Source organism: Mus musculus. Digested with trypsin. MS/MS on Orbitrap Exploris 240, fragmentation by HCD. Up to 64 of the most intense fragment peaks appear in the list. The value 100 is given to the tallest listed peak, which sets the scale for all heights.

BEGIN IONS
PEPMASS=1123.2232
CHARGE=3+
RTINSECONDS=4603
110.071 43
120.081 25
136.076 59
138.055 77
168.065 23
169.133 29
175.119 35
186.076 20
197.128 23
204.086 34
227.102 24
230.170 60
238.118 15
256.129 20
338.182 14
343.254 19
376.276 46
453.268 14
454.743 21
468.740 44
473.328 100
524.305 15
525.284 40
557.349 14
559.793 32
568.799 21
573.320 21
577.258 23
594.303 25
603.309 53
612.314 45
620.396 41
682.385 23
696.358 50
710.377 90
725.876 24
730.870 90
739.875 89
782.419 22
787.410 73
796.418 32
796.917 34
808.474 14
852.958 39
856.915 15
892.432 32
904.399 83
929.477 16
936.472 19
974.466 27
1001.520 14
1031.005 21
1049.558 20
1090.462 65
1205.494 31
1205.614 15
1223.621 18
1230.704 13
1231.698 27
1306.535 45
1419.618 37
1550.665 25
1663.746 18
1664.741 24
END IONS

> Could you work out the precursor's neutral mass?
With 1.00728 as the proton mass, (m/z − 1.00728) × 3 = 3366.648 Da.

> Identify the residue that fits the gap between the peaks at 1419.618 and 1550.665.
The peaks are 131.047 apart, matching methionine (M) with residue mass 131.040.

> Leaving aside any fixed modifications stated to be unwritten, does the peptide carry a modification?
Yep: a TMT 6/10/11-plex tag on the N-terminus.

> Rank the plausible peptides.
- [TMT6plex]-AQGSHPELSSPASILIMLTDGEPTEGETDR - 99%

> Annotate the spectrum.
710.377  b5
730.870  b13-H2O(2+)
739.875  b13(2+)
904.399  y8
787.410  b14-H2O(2+)
1090.462  y10
230.170  whole tag
603.309  b10-H2O(2+)
696.358  b12(2+)
612.314  b10(2+)
1306.535  y12
468.740  b7(2+)
110.071  H immonium
525.284  b8(2+)
852.958  b15(2+)
1419.618  y13
175.119  y1
796.917  b14(2+)+i
796.418  b14(2+)
559.793  b9-H2O(2+)
1205.494  y11
1550.665  y14
227.102  internal PE
1664.741  y15+i
682.385  a5
577.258  y5
568.799  b9(2+)
573.320  b4
1049.558  b8
256.129  internal SPA
936.472  b7
1223.621  b10
1663.746  y15
238.118  internal SPA-H2O
1205.614  b10-H2O

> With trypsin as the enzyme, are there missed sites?
None.

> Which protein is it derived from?
Inter-alpha-trypsin inhibitor heavy chain H1 (Itih1, Q61702), residues 381 to 410.

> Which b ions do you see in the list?
b4, b5, b7, b8, b9, b10, b12, b13, b14 and b15.